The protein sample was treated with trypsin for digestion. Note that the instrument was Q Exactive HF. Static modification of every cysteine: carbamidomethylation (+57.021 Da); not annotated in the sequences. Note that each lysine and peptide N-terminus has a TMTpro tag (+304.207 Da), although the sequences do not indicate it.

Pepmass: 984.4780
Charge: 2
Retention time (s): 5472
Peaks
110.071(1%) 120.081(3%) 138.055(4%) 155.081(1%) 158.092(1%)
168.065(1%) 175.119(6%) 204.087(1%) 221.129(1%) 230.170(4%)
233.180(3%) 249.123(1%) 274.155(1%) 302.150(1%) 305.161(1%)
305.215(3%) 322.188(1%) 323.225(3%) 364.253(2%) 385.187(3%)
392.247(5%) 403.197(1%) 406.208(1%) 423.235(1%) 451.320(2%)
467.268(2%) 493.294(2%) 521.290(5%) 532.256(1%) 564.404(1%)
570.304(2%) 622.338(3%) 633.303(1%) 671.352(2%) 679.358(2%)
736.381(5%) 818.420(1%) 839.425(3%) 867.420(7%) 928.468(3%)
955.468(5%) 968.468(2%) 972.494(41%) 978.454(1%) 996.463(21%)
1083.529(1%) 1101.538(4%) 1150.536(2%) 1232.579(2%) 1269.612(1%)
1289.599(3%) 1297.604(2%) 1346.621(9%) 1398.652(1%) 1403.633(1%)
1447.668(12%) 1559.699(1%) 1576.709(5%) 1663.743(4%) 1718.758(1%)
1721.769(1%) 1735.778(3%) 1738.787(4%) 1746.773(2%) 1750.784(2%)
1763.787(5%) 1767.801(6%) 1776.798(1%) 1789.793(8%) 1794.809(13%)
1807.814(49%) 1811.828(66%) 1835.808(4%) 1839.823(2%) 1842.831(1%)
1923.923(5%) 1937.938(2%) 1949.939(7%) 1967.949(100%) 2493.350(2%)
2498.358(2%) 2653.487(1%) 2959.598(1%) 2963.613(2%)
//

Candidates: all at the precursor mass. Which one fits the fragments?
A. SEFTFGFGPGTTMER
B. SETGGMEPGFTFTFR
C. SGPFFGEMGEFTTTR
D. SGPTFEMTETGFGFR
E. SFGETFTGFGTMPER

Pick B, SETGGMEPGFTFTFR. Ion types: b and y; matched: 5 for A, 23 for B, 4 for C, 4 for D and 5 for E.

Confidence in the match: firm
Peak labels:
y1: 175.119
y2: 322.188
y3: 423.235
y4: 570.304
y5: 671.352
y6: 818.420
y8: 972.494
y9: 1101.538
y10: 1232.579
y11: 1289.599
y12: 1346.621
y13: 1447.668
y14: 1576.709
b1: 392.247
b2: 521.290
b3: 622.338
b4: 679.358
b5: 736.381
b6: 867.420
b7: 996.463
b9: 1150.536
b10: 1297.604
b11: 1398.652
y1-NH3: 158.092
y2-NH3: 305.161
y3-NH3: 406.208
y8-NH3: 955.468
y9-H2O: 1083.529
b7-H2O: 978.454
a1: 364.253
a2: 493.294
a6: 839.425
a7: 968.468
a10: 1269.612
parent: 1967.949
internal PGF: 302.150
internal PGFT: 403.197
imm. F: 120.081
cleaved tag: 305.215